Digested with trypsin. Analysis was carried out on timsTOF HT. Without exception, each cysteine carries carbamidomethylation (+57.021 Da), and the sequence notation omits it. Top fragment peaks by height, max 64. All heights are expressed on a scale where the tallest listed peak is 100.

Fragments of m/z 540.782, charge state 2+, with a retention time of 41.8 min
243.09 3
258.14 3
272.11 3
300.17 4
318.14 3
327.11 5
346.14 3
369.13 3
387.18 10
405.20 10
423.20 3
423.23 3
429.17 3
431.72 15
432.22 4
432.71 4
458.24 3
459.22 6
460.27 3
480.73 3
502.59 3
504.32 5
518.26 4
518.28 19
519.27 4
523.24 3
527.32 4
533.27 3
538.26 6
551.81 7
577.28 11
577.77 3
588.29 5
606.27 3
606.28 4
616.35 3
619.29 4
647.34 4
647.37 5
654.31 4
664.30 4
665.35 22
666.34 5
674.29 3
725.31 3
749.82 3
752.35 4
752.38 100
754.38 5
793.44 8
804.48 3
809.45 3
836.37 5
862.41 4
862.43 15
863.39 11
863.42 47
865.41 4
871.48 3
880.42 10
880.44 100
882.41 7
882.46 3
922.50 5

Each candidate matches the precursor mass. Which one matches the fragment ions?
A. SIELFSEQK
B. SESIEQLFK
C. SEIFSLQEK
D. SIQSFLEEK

D, which is SIQSFLEEK.

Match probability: 99%
Fragment assignments: 405.20 [y3+ +EEK], 518.28 [y4+ +L], 665.35 [y5+ +F], 752.38 [y6+ +S], 880.44 [y7+ +Q], 258.14 [y2-H2O+], 387.18 [y3-H2O+], 647.34 [y5-H2O+], 862.43 [y7-H2O+], 863.42 [y7-NH3+], 431.72 [y7-H2O++], 432.22 [y7-NH3++]